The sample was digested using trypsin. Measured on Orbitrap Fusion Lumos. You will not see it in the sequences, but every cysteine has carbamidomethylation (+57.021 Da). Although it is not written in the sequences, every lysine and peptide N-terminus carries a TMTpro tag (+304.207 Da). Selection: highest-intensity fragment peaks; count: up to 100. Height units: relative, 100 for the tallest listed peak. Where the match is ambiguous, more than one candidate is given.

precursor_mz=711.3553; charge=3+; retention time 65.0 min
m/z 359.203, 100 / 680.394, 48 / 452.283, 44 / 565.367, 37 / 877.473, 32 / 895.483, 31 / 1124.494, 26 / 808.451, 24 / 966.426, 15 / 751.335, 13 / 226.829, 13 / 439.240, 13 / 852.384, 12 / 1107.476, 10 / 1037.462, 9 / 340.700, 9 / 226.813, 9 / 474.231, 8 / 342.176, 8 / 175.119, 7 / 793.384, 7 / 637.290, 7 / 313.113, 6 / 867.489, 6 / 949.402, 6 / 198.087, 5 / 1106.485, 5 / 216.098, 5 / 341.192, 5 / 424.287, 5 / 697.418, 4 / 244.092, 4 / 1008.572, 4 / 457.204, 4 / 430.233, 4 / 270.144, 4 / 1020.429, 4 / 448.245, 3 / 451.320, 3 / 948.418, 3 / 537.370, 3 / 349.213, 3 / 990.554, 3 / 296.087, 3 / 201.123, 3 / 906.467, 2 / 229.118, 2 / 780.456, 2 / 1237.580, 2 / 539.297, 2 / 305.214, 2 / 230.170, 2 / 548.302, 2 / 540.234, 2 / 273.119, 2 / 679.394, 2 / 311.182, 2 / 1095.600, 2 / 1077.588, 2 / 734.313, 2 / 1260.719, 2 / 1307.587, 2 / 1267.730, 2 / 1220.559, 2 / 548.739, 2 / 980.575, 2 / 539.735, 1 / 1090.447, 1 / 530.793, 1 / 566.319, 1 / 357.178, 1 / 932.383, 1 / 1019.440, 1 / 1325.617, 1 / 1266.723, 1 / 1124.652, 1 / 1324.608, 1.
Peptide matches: {"FIDQSISANTNYDPSR": "near certain"}
Mods: only the fixed ones | Error: -3.1 ppm | Intensity explained: 82% | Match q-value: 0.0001 | Neutral mass: 2131.044 Da
Annotation:
175.12 y(1)
198.09 int QS-H2O
201.12 int SI
216.10 int QS
229.12 int ID
244.09 int DQ
273.12 int SAN
305.21 whole tag
341.19 y(3)-H2O
342.18 y(3)-NH3
357.18 int IDQ
359.20 y(3)
424.29 a(1)
452.28 b(1)
457.20 y(4)-NH3
474.23 y(4)
537.37 a(2)
565.37 b(2)
637.29 y(5)
680.39 b(3)
734.31 y(6)-NH3
751.34 y(6)
780.46 a(4)
808.45 b(4)
852.38 y(7)
867.49 a(5)
877.47 b(5)-H2O
895.48 b(5)
948.42 y(8)-H2O
949.40 y(8)-NH3
966.43 y(8)
980.58 a(6)
990.55 b(6)-H2O
1008.57 b(6)
1020.43 y(9)-NH3
1037.46 y(9)
1077.59 b(7)-H2O
1095.60 b(7)
1106.49 y(10)-H2O
1107.48 y(10)-NH3
1124.49 y(10)
1220.56 y(11)-NH3
1237.58 y(11)
1307.59 y(12)-NH3
1324.61 y(12)
1325.62 y(12) iso1